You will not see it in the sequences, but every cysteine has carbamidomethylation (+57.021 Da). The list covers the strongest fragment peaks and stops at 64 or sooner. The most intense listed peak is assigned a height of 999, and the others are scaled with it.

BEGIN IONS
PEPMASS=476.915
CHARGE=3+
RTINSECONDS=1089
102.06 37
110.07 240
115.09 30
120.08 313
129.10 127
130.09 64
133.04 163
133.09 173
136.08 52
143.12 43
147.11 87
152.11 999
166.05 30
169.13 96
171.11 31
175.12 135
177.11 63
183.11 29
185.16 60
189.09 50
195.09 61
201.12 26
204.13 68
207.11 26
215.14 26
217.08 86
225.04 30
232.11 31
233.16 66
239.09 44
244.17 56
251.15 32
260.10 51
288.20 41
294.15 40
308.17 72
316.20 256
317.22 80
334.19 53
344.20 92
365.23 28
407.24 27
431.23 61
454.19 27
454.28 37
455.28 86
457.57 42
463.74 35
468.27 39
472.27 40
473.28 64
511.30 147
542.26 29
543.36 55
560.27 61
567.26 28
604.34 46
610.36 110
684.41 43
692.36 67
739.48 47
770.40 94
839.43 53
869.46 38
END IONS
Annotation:
* 102.06 = Imm-E
* 110.07 = Imm-H
* 120.08 = Imm-F
* 129.10 = y1-H2O
* 130.09 = y1-NH3
* 133.04 = Imm-C(cam)
* 147.11 = y1
* 169.13 = a1
* 204.13 = y2
* 207.11 = b3-H2O²⁺
* 294.15 = int(VGH)
* 308.17 = int(GHL)
* 316.20 = a2
* 317.22 = y3
* 344.20 = b2
* 407.24 = int(VGHL)
* 431.23 = b3
* 454.19 = int(CVGH)
* 454.28 = y4
* 511.30 = y5
* 542.26 = b4-H2O
* 560.27 = b4
* 770.40 = y7
* 869.46 = y8
Candidate peptides:
* K[Crotonyl]FSEVCVGHLGK	0.99
Elemental formula: C64H101N17O18S | Calculated mass: 1427.7231 Da | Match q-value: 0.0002 | Protein: Respiratory nitrate reductase 1 alpha chain (narG, P09152) | Location: 833-844 | Protein's organism: Escherichia coli | Residues whose order the peaks leave open: K1-F2, C6-V7

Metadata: The biological source of the sample is Escherichia coli. Sample conditions: material: whole-cell protein; genotype: wild type; extract: crotonyl-lysine peptide enrichment. The digestion used trypsin. Acquisition: HCD on Q Exactive.